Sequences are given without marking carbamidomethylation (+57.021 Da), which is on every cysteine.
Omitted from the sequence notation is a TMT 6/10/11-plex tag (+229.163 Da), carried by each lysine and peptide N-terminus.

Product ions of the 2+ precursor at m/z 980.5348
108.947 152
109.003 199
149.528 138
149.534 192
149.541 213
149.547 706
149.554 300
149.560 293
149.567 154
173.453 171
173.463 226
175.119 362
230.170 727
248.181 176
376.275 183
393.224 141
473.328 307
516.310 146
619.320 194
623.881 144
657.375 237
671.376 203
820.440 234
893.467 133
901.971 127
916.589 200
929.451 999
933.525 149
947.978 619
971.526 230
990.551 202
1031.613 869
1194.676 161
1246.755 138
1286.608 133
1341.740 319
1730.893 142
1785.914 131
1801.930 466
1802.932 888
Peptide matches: {"SKIEDYFPEFAR": "very high"}
Formula: C86[13C]8H140N18[15N]2O25 | Calculated monoisotopic mass: 1959.0508 Da | Cleavages seen: 7 of 11 | Protein's organism: Homo sapiens | Observed mass: 1959.055 Da | Order not shown by the fragments: S1-K2, I3-E4, P8-E9, F10-A11
Assigned peaks:
y1	175.119
tag ion	230.170
y3	393.224
y5	619.320
b7++	671.376
b11++	893.467
b4	916.589
y7	929.451
precursor-H2O++	971.526
b5	1031.613
b6	1194.676
y10	1286.608
b7	1341.740

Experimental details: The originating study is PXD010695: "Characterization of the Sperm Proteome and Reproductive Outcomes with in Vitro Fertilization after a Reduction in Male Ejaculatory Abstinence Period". Species sampled: Homo sapiens. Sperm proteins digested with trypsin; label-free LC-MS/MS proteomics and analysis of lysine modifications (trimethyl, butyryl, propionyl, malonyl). Experimental condition: material: sperm from semen; clinical group: normal. Protease for the digest: trypsin. Setup: Orbitrap Fusion, HCD.